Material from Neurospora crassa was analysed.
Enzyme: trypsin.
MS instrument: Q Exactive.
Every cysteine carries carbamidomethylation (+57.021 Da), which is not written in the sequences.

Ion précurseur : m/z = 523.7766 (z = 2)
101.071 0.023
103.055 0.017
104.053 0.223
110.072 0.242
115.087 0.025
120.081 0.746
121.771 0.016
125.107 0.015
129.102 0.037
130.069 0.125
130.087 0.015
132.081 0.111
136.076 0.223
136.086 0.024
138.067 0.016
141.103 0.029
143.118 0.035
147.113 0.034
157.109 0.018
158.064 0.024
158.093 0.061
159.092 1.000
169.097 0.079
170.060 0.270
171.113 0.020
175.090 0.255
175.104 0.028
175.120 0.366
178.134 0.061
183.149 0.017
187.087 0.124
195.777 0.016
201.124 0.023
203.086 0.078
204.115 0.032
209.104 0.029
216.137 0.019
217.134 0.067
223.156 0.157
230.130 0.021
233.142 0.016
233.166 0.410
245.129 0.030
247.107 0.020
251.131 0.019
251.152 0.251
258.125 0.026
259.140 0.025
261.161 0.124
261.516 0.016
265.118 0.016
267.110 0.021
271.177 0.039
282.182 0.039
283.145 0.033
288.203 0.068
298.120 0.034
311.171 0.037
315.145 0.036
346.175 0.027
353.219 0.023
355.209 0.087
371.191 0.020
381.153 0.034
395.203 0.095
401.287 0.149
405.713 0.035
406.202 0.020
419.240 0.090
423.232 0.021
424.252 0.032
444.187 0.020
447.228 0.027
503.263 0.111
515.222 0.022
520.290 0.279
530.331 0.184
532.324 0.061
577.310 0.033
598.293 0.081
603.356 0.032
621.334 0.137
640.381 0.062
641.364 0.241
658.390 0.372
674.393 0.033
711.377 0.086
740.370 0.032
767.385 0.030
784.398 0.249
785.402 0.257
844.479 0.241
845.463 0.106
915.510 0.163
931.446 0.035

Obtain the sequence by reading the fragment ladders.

Neutral mass 1045.539 Da (precursor m/z 523.7766, 2+).

y series, reading in from the C-terminus, initial value water plus a proton (19.018):
y1 175.120: +156.102 = R
y2 288.203: +113.083 = L/I
y3 401.287: +113.084 = L/I
y4 530.331: +129.044 = E
y5 658.390: +128.059 = Q
y6 844.479: +186.089 = W
y7 915.510: +71.031 = A
Subtract the last y ion from the whole peptide (MH+): 131.04 = M

The peptide comes out as MAWQEIIR, calculated mass 1045.538 Da. These steps cannot tell L from I.

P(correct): 99%
Assigned peaks:
imm. Q: 101.071
imm. M: 104.053
y1-H2O: 157.109
y1-NH3: 158.093
imm. W: 159.092
a2: 175.090
y1: 175.120
b2: 203.086
y2-NH3: 271.177
y2: 288.203
int(QEI): 371.191
y3: 401.287
int(WQE): 444.187
y4: 530.331
y5-H2O: 640.381
y5-NH3: 641.364
y5: 658.390
y6: 844.479
y7: 915.510